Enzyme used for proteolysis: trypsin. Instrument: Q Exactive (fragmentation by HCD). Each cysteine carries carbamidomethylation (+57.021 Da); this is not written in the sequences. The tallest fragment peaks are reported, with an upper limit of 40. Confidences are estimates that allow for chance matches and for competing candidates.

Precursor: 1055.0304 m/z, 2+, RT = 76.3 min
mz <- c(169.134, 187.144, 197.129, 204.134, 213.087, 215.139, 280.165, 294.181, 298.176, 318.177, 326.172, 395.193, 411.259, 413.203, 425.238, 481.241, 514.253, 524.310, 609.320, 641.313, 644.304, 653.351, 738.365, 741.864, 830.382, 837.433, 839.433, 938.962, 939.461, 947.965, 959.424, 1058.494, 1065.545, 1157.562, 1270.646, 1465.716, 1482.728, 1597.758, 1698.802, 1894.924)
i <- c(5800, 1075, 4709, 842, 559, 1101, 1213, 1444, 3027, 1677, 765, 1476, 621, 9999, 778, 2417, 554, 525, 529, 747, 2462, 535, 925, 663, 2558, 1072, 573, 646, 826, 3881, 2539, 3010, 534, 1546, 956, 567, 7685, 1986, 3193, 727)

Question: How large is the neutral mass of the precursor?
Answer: Taking the proton mass 1.00728 off the m/z and then multiplying by 2 gives 2108.046 Da.

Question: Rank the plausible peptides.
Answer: LTPVTDPDLVVEWYYNGK
Match probability: 0.99
Lower-ranked matches: nothing close

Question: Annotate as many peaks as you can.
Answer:
a2	187.144
b2-H2O	197.129
y2	204.134
int DP	213.087
b2	215.139
int TPV-H2O	280.165
b3-H2O	294.181
int TPV	298.176
y3	318.177
int PDL	326.172
b4	411.259
int PVTD	413.203
int PDLV	425.238
y4	481.241
int PDLVV	524.310
b6-H2O	609.320
y5	644.304
int PDLVVE	653.351
y12(2+)	741.864
y6	830.382
y16-H2O(2+)	938.962
y16-H2O(2+) iso1	939.461
y16(2+)	947.965
y7	959.424
y8	1058.494
y9	1157.562
y10	1270.646
y12	1482.728
y13	1597.758
y14	1698.802
y16	1894.924